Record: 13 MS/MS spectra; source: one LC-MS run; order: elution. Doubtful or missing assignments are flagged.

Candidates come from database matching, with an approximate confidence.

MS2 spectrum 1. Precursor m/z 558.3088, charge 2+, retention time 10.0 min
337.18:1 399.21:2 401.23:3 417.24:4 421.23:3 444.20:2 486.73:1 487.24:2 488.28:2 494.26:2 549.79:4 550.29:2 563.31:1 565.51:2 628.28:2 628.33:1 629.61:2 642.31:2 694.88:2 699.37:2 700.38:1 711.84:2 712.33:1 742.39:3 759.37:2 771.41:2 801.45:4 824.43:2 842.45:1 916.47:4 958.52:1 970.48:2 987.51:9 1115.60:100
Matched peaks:
y5	417.24
y6 +A	488.28
y10	916.47
y11 +A	987.51
y11^2+	494.26
b6	628.33
b7 +A	699.37
y11-NH3	970.48
b9-NH3	824.43
prec-NH3^2+	549.79
prec	1115.60
Hits:
  KAIEDAAAAGAK | moderate
Neutral mass: 1114.603 Da

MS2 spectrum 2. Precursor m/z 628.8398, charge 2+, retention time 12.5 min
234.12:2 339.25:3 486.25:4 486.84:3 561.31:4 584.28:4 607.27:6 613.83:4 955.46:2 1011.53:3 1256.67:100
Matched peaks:
y5	561.31
b5	486.25
b10	1011.53
prec	1256.67
Hits:
  SGGQRPLSVEAR | high
Modifications: none
Calculated mass: 1255.6633 Da
Source protein: Uncharacterized protein (CHLRE_10g455250v5, A0A2K3DBG6)
Neutral mass: 1255.665 Da

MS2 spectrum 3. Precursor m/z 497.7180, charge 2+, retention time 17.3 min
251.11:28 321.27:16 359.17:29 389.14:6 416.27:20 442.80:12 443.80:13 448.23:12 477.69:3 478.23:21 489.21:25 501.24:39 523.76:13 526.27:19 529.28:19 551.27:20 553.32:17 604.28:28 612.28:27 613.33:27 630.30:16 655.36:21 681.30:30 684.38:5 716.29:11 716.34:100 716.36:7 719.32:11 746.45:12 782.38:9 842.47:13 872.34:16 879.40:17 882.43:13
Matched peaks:
y3 +YYR	501.24
y5 +SQ	716.34
y6 +Y	879.40
y4-NH3	612.28
a2	251.11
prec-NH3^2+	489.21
Hits:
  DYSQYYR | low
Neutral mass: 993.421 Da

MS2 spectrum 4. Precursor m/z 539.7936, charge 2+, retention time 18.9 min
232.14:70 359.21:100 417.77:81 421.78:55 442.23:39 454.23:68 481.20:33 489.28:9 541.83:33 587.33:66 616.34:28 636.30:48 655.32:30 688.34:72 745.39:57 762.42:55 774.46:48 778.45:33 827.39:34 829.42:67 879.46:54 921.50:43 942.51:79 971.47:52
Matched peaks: no assignments
Hits: no peptide assigned
Neutral mass: 1077.573 Da

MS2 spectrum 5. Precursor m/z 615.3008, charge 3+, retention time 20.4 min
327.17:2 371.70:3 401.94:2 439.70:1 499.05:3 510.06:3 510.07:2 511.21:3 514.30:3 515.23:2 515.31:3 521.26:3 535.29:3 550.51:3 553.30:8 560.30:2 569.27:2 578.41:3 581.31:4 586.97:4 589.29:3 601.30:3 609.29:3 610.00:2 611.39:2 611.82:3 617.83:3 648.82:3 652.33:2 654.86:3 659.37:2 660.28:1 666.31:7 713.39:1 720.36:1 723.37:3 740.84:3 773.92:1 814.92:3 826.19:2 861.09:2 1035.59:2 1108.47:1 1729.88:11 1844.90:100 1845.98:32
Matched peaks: no assignments
Hits: unassigned
Neutral mass: 1842.881 Da

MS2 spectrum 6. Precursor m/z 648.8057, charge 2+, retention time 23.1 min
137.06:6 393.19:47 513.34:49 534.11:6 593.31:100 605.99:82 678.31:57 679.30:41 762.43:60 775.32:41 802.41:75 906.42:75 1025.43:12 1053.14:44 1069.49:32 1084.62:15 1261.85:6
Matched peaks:
y6	678.31
y9 +YLD	1069.49
b8	906.42
y7-H2O	775.32
Hits:
  NLYLDSAEDTR | moderate
Neutral mass: 1295.597 Da

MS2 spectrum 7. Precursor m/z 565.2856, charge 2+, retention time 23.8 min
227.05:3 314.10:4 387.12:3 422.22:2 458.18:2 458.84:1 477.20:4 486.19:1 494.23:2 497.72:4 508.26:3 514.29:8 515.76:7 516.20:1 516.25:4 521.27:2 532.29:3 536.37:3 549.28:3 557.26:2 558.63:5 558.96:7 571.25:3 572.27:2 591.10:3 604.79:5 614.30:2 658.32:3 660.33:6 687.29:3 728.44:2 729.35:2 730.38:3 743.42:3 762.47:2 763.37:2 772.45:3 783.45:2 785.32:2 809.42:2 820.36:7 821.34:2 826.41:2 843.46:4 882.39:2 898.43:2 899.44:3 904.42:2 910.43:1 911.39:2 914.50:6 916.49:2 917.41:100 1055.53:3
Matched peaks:
y6	660.33
y7 +C[Carbamidomethyl]	820.36
y8 +P	917.41
b8	898.43
Hits:
  VLPC[Carbamidomethyl]EALDGR | moderate
Neutral mass: 1128.557 Da

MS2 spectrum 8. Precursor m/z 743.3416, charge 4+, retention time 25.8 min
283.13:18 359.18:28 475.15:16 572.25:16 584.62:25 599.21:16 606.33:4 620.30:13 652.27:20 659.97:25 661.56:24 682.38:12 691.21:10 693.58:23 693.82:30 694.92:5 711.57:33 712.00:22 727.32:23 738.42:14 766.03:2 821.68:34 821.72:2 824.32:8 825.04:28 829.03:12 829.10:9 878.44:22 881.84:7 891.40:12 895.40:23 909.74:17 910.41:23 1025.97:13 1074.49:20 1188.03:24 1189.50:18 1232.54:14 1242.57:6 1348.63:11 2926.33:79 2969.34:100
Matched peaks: no assignments
Hits: no confident match
Neutral mass: 2969.337 Da

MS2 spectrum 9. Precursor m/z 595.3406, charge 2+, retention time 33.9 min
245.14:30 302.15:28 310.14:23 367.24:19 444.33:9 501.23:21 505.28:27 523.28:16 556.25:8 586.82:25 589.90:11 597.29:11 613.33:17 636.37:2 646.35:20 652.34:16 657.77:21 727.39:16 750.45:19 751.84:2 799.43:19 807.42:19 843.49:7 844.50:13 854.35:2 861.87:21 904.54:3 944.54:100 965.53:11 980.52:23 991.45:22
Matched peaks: no assignments
Hits: unknown
Neutral mass: 1188.667 Da

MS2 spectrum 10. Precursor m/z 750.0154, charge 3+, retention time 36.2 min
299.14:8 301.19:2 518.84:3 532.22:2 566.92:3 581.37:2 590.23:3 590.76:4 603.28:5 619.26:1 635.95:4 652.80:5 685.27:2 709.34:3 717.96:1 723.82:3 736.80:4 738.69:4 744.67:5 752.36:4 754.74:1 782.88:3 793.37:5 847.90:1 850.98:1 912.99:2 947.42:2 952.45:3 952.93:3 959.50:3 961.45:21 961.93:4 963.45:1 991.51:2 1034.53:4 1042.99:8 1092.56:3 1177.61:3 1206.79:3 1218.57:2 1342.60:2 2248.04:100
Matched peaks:
y10^2+	652.80
y11^2+ +I	709.34
y12^2+ +F	782.88
y16^2+	961.45
y17^2+ +Y	1042.99
y16-H2O^2+	952.45
y16-NH3^2+	952.93
a2	299.14
Hits:
  YYGGNEFIDQAERLC[Carbamidomethyl]QER | high
Modifications: carbamidomethylation on C15
Calculated mass: 2247.0015 Da
Source protein: Serine hydroxymethyltransferase (shmt, Q8W4V3)
Neutral mass: 2247.024 Da

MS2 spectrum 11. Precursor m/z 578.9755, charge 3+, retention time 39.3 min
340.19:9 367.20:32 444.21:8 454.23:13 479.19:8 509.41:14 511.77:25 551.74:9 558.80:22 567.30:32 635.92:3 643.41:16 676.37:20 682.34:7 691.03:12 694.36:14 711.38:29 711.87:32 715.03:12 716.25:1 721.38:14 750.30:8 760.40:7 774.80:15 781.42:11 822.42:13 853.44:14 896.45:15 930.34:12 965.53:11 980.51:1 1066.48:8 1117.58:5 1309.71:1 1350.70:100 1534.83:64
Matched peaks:
y5	643.41
y9^2+	558.80
y11 +SF	1350.70
y12^2+ +A	711.38
y13 +L	1534.83
b4-H2O	367.20
b5-H2O	454.23
Hits:
  EALASFSDDRLLLER | moderate
Neutral mass: 1733.905 Da

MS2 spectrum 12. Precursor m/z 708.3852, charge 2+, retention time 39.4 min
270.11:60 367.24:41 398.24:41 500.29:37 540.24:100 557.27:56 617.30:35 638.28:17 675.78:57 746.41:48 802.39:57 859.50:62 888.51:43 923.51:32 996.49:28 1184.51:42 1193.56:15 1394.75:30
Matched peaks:
y4	500.29
y6 +FV	746.41
y7 +L	859.50
b7	557.27
b7-NH3	540.24
int ANVL	398.24
Hits:
  SGGAANVLFVPVER | low
Neutral mass: 1414.756 Da

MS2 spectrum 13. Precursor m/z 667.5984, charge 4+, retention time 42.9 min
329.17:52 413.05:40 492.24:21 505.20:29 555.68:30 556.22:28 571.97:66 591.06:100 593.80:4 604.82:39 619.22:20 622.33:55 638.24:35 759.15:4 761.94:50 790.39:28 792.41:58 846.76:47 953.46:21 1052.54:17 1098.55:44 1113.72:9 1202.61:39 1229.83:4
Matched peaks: no assignments
Hits: unknown
Neutral mass: 2666.364 Da

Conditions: The sample was sourced from Chlamydomonas reinhardtii. The protease here was trypsin. Run on Q Exactive.